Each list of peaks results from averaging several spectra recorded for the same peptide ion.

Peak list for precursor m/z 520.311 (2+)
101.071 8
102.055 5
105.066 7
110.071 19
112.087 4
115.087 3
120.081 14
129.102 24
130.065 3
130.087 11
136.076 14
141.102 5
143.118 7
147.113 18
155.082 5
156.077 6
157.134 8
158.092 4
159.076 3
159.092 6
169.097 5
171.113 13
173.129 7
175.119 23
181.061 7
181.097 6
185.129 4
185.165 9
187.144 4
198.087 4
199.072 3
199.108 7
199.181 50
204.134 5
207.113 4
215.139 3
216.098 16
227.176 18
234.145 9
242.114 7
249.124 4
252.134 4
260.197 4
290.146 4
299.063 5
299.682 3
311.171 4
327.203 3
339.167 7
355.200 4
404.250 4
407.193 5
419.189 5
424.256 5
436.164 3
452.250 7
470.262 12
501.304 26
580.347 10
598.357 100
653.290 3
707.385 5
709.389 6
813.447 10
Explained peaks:
598.357 → y6
199.181 → a2
501.304 → y5
129.102 → y1-H2O
227.176 → b2
147.113 → y1
216.098 → internal-SQ
130.087 → y1-NH3
580.347 → y6-H2O
813.447 → y8
101.071 → Q immonium
339.167 → internal-PPGS
452.250 → internal-PPGSL
242.114 → internal-PGS
709.389 → y7-NH3
424.256 → b4-H2O
155.082 → internal-PG
198.087 → internal-SQ-H2O
355.200 → y7-NH3++
404.250 → y4
252.134 → internal-PPG
260.197 → y2
299.682 → y6++
Ranking: {"LLSQPPGSLK": 0.99}
Mods: none; Molecular formula: C47H82N12O14; Calculated monoisotopic mass: 1038.6073 Da; Intensity explained: 56%; Protein match: Phosphoenolpyruvate carboxylase (ppc, P00864); Organism: Escherichia coli

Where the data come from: The analysed material came from Escherichia coli. Fragmentation used: HCD.